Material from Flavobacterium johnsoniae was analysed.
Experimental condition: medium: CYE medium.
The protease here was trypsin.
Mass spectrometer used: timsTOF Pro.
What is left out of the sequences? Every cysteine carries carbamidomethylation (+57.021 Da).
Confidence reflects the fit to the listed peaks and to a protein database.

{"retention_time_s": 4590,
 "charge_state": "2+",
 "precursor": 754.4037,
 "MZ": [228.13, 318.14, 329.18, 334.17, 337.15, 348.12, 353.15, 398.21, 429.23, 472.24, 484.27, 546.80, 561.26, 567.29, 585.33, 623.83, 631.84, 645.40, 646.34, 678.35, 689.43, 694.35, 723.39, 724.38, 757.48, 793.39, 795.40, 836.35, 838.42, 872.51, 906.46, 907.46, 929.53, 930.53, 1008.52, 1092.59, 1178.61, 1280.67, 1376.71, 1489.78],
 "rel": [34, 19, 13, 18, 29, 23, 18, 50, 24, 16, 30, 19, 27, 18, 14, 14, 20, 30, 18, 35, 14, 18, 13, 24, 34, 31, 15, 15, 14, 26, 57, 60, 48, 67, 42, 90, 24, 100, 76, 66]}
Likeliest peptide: INTSYGDILAELAK (90%)
Modified residues: none
Chemical formula: C67H110N16O23
Calculated monoisotopic mass: 1506.7930 Da
Precursor mass error: -0.1 ppm
Share of listed intensity explained: 41%
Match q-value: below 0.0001
Precursor neutral mass: 1506.793 Da
Residues whose order the peaks leave open: I1-N2, I8-K14
Peak assignments: y12+ = 1280.67, y10+ = 1092.59, y13-H2O+ = 1376.71, b4-H2O+ = 398.21, y9+ = 929.53, b2+ = 228.13, y7+ = 757.48, b5-H2O+ = 561.26, y8+ = 872.51, y12-H2O++ = 631.84, y10++ = 546.80, b3+ = 329.18